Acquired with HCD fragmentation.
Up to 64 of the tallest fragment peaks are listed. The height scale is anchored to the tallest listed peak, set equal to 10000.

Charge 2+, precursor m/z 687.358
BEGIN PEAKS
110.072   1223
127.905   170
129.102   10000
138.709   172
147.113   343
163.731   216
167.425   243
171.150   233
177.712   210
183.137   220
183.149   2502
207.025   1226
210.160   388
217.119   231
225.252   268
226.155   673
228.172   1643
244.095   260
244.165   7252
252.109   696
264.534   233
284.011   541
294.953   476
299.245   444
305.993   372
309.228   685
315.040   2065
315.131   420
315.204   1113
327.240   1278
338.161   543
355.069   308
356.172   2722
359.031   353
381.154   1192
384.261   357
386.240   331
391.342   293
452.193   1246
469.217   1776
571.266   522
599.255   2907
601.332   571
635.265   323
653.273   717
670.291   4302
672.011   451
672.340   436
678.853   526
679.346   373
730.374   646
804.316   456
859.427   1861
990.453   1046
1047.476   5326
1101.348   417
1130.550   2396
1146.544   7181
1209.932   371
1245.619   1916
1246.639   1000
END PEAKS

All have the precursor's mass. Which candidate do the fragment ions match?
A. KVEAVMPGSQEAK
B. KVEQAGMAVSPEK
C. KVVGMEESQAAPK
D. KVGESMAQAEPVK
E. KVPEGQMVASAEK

C = KVVGMEESQAAPK.

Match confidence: 99%
Peak identities: {"147.113": "y1", "244.165": "y2", "315.204": "y3", "386.240": "y4", "601.332": "y6", "730.374": "y7", "859.427": "y8", "990.453": "y9", "1047.476": "y10", "1146.544": "y11", "1245.619": "y12", "228.172": "b2", "327.240": "b3", "384.261": "b4", "1130.550": "b11", "129.102": "y1-18", "226.155": "y2-18", "210.160": "b2-18", "309.228": "b3-18", "299.245": "a3", "678.853": "prec-17^2"}